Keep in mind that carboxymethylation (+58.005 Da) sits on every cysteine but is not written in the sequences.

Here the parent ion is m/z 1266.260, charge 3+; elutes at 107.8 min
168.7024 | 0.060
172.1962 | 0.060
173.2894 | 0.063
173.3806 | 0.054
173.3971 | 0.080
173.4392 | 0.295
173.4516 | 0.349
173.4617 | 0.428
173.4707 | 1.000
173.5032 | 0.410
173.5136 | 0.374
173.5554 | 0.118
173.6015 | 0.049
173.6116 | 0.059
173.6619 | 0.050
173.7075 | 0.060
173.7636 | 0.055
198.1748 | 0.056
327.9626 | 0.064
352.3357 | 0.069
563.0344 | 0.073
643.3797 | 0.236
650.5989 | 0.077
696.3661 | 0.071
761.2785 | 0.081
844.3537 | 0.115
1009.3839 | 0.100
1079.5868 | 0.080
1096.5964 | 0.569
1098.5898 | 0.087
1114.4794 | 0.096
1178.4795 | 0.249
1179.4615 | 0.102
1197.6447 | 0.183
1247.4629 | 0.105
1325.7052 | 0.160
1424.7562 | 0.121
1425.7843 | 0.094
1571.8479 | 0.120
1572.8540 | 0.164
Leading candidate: GSETSHCFTGLSPDNDYGVTVFVQTPNLEGPGVSVK, tentative
Peak labels: 643.3797 -> y7, 1079.5868 -> y11-NH3, 1096.5964 -> y11, 1178.4795 -> b11, 1197.6447 -> y12, 1325.7052 -> y13, 1424.7562 -> y14, 1571.8479 -> y15, 1572.8540 -> y15 iso1

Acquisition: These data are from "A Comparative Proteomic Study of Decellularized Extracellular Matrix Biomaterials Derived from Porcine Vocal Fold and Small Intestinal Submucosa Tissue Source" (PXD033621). organism=Sus scrofa. The sample: material: vocal fold; treatment: decellularized. Digestion protease: trypsin. Measured on Orbitrap Fusion.